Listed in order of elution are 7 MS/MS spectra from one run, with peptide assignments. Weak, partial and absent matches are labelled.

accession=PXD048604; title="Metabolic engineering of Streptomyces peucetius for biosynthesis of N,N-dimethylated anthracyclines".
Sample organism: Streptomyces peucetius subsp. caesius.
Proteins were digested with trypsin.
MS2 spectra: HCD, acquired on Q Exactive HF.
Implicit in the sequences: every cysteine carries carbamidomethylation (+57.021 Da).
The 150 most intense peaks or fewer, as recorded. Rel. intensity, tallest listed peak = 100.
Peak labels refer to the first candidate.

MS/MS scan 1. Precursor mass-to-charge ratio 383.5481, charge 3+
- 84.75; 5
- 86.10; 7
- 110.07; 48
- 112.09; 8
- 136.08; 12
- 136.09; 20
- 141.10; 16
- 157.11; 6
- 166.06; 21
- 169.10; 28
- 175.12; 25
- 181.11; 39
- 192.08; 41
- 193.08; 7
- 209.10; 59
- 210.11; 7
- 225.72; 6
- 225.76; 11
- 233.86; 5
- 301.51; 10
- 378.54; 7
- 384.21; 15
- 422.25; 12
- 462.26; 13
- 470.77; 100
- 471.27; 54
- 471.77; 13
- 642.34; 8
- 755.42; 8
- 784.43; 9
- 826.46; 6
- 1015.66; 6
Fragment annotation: {"175.12": "y(1) +R", "422.25": "y(7)++", "470.77": "y(8)++ +P", "209.10": "b(2) +AH", "157.11": "y(1)-H2O", "642.34": "y(5)-NH3", "755.42": "y(6)-NH3", "826.46": "y(7)-NH3", "462.26": "y(8)-NH3++", "181.11": "a(2)", "141.10": "internal-PA-CO", "169.10": "internal-PA", "86.10": "imm. L/I", "110.07": "imm. H", "112.09": "imm. R-NH3", "210.11": "b(2) 13C", "471.27": "y(8)++ 13C", "471.77": "y(8)++ 13C2"}
Match: AHPALEQARR
Estimated confidence: 80%
Competing matches: n/a

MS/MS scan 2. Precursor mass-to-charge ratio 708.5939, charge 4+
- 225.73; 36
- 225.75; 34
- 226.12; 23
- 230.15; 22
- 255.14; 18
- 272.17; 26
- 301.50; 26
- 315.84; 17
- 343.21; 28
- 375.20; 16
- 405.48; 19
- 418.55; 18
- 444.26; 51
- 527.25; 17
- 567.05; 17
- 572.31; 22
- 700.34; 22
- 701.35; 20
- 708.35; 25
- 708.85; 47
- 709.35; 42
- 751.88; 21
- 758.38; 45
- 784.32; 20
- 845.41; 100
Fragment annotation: no ion series assigned
Match: not identified

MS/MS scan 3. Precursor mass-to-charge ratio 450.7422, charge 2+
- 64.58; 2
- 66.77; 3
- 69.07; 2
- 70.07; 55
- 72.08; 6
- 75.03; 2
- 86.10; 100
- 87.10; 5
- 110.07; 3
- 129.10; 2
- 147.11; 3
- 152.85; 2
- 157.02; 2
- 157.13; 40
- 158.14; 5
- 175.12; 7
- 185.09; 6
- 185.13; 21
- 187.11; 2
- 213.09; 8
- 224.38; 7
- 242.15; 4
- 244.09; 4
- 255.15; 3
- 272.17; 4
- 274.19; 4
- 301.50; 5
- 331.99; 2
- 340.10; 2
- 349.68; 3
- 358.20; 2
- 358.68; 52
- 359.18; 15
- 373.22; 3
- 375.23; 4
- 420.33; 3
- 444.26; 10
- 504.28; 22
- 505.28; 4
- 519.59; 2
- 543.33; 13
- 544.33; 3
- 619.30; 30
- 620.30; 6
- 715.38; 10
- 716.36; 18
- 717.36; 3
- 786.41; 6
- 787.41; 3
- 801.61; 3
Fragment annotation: {"175.12": "y(1) +R", "274.19": "y(2) +V", "375.23": "y(3) +T", "504.28": "y(4) +E", "619.30": "y(5) +D", "716.36": "y(6) +P", "358.68": "y(6)++", "185.13": "b(2) +LA", "349.68": "y(6)-H2O++", "157.13": "a(2)", "185.09": "internal-PD-CO", "213.09": "internal-PD", "70.07": "imm. P", "72.08": "imm. V", "86.10": "imm. L/I", "87.10": "imm. L/I 13C", "158.14": "a(2) 13C", "359.18": "y(6)++ 13C", "717.36": "y(6) 13C"}
Match: LAPDETVR
Estimated confidence: 90%
Competing matches: n/a
Monoisotopic mass: 899.4712 Da
Precursor mass error: -1.6 ppm
Matched intensity: 77%

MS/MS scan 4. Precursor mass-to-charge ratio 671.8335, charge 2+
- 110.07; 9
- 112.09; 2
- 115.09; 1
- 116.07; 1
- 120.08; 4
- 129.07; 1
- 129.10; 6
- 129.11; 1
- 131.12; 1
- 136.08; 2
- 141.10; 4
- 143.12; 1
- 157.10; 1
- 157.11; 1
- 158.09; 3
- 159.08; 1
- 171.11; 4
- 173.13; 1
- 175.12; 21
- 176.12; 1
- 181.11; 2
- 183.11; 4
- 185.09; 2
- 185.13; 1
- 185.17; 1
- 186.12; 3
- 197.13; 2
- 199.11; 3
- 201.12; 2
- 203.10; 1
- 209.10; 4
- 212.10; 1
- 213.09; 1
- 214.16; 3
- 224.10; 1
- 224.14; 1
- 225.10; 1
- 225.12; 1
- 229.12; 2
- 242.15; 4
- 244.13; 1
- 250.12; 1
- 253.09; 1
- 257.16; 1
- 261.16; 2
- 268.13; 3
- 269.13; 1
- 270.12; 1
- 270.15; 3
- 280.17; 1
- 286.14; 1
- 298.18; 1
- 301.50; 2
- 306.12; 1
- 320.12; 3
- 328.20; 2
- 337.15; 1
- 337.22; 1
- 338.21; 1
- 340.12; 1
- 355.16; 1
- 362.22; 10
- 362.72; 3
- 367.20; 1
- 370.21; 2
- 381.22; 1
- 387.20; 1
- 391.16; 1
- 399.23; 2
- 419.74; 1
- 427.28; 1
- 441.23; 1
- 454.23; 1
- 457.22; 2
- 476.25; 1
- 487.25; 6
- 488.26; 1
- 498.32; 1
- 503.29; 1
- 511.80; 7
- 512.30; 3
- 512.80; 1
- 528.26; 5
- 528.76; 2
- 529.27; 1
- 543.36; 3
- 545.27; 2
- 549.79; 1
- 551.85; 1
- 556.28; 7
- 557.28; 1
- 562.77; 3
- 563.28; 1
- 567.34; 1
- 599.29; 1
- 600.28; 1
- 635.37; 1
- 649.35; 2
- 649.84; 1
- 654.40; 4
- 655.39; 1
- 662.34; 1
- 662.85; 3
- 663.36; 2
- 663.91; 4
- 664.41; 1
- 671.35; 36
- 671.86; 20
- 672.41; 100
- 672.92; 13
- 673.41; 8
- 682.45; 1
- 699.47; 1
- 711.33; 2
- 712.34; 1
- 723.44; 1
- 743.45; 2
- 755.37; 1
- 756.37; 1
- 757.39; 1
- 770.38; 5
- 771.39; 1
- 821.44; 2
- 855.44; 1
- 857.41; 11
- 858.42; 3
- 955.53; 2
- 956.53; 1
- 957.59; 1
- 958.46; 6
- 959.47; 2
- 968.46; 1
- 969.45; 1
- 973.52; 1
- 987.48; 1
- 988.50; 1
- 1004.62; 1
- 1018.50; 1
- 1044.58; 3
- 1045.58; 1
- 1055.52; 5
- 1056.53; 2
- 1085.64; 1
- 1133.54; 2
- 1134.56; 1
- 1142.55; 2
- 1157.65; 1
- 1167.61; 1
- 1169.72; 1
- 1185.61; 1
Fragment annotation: no ion series assigned
Match: unassigned

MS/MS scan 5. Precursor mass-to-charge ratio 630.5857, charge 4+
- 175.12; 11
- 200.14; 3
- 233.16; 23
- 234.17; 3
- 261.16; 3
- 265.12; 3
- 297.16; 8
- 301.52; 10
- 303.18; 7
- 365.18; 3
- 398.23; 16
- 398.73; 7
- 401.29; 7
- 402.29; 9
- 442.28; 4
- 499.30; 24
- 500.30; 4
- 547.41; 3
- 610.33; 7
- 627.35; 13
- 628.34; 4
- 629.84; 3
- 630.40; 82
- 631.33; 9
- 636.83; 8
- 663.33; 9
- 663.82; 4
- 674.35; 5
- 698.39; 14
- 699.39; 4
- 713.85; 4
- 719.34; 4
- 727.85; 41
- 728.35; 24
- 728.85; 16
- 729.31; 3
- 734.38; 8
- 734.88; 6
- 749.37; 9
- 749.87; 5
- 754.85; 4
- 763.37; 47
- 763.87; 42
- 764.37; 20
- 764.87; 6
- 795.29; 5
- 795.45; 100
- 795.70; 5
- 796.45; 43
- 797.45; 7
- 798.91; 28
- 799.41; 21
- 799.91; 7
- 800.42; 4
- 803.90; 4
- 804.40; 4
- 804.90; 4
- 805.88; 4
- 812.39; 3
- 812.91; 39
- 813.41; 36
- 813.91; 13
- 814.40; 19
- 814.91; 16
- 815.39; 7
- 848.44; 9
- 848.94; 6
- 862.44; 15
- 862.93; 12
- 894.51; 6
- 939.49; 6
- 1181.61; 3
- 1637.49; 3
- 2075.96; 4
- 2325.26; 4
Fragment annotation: no ion series assigned
Match: no reliable match

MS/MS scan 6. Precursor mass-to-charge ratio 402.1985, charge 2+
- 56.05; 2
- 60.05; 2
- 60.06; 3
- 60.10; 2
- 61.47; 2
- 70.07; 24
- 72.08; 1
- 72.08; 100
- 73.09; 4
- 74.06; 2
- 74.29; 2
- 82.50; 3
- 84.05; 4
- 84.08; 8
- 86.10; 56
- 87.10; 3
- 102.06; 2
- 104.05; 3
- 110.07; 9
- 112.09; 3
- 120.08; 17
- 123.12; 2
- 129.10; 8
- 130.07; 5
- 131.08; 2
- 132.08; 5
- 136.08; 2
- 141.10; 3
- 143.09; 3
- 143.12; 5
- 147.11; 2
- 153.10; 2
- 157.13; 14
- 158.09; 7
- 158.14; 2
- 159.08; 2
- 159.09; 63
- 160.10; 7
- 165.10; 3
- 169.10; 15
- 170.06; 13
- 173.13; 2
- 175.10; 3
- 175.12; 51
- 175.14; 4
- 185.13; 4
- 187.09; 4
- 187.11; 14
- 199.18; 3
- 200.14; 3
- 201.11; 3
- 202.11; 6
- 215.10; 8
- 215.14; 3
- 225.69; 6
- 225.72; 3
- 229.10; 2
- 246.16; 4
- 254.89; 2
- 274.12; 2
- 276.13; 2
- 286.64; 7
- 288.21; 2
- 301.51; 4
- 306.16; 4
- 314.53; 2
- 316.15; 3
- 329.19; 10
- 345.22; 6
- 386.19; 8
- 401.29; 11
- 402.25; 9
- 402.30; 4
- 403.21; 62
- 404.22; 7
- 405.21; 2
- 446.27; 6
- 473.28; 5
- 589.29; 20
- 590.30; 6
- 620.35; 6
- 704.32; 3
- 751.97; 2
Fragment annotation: no ion series assigned
Match: none found

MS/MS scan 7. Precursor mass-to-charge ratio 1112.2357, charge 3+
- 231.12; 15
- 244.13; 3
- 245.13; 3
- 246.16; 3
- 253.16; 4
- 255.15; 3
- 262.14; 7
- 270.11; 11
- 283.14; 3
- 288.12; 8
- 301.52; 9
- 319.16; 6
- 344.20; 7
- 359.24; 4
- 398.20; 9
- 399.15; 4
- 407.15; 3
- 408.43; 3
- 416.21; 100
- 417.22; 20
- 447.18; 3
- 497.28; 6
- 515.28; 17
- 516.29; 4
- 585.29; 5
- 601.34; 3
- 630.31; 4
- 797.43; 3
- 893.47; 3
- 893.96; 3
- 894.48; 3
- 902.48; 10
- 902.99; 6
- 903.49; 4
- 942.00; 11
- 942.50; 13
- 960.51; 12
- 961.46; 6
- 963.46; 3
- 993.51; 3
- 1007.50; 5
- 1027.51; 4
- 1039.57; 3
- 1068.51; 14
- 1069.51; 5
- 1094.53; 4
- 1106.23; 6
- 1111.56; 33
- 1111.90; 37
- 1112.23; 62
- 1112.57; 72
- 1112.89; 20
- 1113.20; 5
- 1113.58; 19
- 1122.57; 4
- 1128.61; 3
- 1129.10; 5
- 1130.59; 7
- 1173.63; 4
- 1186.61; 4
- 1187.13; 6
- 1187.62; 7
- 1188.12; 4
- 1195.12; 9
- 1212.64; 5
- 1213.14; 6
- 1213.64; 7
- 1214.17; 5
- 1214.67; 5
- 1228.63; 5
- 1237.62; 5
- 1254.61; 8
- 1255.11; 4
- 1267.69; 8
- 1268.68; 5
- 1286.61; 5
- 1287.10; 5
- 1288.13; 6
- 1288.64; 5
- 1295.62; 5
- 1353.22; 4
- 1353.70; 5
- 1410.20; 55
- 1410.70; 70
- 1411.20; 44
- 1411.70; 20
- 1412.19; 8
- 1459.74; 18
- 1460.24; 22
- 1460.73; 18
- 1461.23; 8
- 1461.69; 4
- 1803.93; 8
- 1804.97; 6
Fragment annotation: no ion series assigned
Match: no peptide assigned